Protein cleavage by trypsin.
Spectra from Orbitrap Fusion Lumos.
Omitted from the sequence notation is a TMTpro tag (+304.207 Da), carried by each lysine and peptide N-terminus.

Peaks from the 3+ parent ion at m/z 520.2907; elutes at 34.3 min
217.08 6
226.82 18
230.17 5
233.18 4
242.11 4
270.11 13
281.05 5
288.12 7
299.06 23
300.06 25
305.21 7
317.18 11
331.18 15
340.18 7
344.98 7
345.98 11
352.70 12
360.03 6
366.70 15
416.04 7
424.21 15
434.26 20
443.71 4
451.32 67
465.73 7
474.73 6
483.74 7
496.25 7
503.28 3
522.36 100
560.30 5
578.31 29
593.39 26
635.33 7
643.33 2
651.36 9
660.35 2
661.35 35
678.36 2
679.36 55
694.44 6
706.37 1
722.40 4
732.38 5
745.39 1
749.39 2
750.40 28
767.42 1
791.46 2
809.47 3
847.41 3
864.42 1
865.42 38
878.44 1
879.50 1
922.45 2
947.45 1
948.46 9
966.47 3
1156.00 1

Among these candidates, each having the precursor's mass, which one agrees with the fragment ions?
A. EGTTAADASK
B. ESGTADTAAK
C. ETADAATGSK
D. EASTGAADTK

B, i.e. ESGTADTAAK.

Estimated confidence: confident
Fragment matches: 217.08: int DT; 270.11: int TAD-H2O; 288.12: int TAD; 305.21: intact tag; 434.26: b1; 451.32: y1; 503.28: b2-H2O; 522.36: y2; 560.30: b3-H2O; 578.31: b3; 593.39: y3; 651.36: a4; 661.35: b4-H2O; 679.36: b4; 694.44: y4; 722.40: a5; 732.38: b5-H2O; 750.40: b5; 791.46: y5-H2O; 809.47: y5; 847.41: b6-H2O; 865.42: b6; 948.46: b7-H2O; 966.47: b7